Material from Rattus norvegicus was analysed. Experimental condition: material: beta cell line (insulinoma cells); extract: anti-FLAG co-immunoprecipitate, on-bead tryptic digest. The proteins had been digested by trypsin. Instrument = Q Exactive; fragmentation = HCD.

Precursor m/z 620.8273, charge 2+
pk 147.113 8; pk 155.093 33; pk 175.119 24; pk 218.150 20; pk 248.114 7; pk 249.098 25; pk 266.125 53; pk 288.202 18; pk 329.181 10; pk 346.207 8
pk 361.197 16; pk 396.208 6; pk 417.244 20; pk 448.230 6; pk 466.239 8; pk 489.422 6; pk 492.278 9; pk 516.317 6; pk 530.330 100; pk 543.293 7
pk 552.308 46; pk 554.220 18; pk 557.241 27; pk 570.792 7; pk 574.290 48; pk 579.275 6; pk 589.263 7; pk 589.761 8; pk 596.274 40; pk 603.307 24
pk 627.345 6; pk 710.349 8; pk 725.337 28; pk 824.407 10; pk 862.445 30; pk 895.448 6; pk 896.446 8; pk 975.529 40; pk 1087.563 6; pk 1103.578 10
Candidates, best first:
* HQISMQVAQAK (prob. 0.99)
Monoisotopic mass: 1239.6394 Da | Intensity explained: 49% | Protein: 1-acyl-sn-glycerol-3-phosphate acyltransferase delta (Agpat4, Q924S1) | Residues: 185-195 | Organism: Rattus norvegicus | Measured neutral mass: 1239.640 Da | Order not fixed by the main ion series: M5-Q6
Ions assigned: y1 at 147.113, y2 at 218.150, b2-H2O at 248.114, b2-NH3 at 249.098, b2 at 266.125, y3-NH3 at 329.181, y3 at 346.207, b3-H2O at 361.197, y4 at 417.244, b8 2+ at 448.230, b4 at 466.239, y5 at 516.317, y10-H2O 2+ at 543.293, y10 2+ at 552.308, b5-H2O at 579.275, y6-NH3 at 627.345, b6 at 725.337, b7 at 824.407, y8 at 862.445, b8 at 895.448, y9 at 975.529, y10 at 1103.578